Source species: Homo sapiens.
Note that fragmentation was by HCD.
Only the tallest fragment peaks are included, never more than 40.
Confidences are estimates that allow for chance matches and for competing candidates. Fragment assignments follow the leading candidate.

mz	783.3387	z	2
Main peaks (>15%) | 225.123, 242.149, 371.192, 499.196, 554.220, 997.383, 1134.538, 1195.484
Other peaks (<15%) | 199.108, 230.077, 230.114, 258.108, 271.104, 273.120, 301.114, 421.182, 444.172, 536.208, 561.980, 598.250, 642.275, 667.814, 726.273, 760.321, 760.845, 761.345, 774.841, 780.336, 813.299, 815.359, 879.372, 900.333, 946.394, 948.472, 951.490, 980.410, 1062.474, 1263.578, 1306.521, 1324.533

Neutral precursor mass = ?
Evaluating 2 × (m/z − 1.00728) gives 1564.663 Da.

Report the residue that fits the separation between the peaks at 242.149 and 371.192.
The spacing comes out at 129.043. That corresponds to glutamate (E), residue mass 129.043.

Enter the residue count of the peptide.
Number of residues: 15.

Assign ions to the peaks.
271.104 y2 | 554.220 y5 | 726.273 y7 | 813.299 y8 | 900.333 y9 | 997.383 y10 | 499.196 y10^2 | 1195.484 y12 | 598.250 y12^2 | 1324.533 y13 | 242.149 b2 | 371.192 b3 | 536.208 y5-H2O | 1306.521 y13-H2O | 225.123 b2-NH3 | 199.108 int PT | 230.114 int QE-CO | 258.108 int QE | 421.182 int PGEH | 444.172 int PSSGD

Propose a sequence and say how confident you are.
1. LQEPTPSSGDPGEHD - 0.99

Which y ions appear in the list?
y2, y5, y7, y8, y9, y10, y12 and y13.

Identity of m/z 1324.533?
The peak at m/z 1324.533 belongs to y13, i.e. the last 13 residues (EPTPSSGDPGEHD), charge 1+.

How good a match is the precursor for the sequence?
The error is -0.8 ppm relative to the theoretical m/z of 783.3393.